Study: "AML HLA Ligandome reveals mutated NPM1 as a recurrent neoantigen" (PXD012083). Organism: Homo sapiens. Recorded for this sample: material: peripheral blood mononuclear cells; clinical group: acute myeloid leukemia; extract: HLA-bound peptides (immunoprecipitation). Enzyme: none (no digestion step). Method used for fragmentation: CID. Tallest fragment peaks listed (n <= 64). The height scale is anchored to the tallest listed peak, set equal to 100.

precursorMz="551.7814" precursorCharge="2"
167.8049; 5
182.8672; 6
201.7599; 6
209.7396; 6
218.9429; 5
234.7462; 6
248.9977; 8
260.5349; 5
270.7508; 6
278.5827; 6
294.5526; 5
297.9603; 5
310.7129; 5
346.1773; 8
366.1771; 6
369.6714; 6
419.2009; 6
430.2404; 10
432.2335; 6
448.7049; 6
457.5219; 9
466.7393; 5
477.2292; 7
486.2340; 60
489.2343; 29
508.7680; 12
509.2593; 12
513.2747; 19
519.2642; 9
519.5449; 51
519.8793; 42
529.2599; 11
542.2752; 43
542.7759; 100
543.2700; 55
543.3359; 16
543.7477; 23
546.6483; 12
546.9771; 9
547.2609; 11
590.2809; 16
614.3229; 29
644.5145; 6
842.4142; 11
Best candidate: NRLETPMEL
Match confidence: highly likely
Mods: none; Calculated mass: 1101.5488 Da; Cleavages seen: 4 of 8; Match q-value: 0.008; Protein: Intermembrane lipid transfer protein VPS13D (VPS13D, Q5THJ4); Position in protein: 3056-3064; Observed mass: 1101.548 Da
Peak assignments:
- 477.2292: b(8)-H2O^2+
- 486.2340: b(8)^2+
- 489.2343: y(4)
- 513.2747: b(4)
- 542.7759: precursor-H2O^2+
- 543.2700: precursor-NH3^2+
- 590.2809: y(5)
- 614.3229: b(5)
- 842.4142: b(7)